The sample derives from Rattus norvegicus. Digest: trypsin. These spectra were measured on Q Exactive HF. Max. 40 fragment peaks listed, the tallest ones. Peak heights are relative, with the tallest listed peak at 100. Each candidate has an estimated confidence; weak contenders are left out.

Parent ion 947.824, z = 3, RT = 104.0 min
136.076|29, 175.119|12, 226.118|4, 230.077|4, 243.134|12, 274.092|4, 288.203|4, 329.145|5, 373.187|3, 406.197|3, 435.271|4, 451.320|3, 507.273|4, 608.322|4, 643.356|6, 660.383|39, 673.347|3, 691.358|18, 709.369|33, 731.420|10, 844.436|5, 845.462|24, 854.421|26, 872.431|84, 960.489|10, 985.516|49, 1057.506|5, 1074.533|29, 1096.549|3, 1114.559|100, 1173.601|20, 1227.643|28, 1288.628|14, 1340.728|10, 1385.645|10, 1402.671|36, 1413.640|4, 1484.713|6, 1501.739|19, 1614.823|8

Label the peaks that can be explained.
136.076,Y immonium
175.119,y1
226.118,int(PQ)
230.077,int(ND)
243.134,int(LE)
288.203,y2
329.145,int(VND)
373.187,int(PQF)
406.197,int(YLE)
435.271,y3
507.273,b2
608.322,b3
643.356,y5-NH3
660.383,y5
691.358,b4-H2O
709.369,b4
731.420,y6
844.436,a5
845.462,y7
854.421,b5-H2O
872.431,b5
960.489,y8
985.516,b6
1057.506,y9-NH3
1074.533,y9
1096.549,b7-H2O
1114.559,b7
1173.601,y10
1227.643,b8
1288.628,y11
1340.728,b9
1385.645,y12-NH3
1402.671,y12
1484.713,y13-NH3
1501.739,y13
1614.823,y14

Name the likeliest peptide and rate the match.
[TMTpro]-SDTTYLEILVNDVNDNAPQFLR (99%)

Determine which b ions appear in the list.
b2, b3, b4, b5, b6, b7, b8 and b9.

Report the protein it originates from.
Cadherin EGF LAG seven-pass G-type receptor 2 (Celsr2, Q9QYP2), residues 21 to 42.

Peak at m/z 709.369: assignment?
m/z 709.369 is identified as b4, representing the first 4 residues (SDTT), charge 1+.

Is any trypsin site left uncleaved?
None present.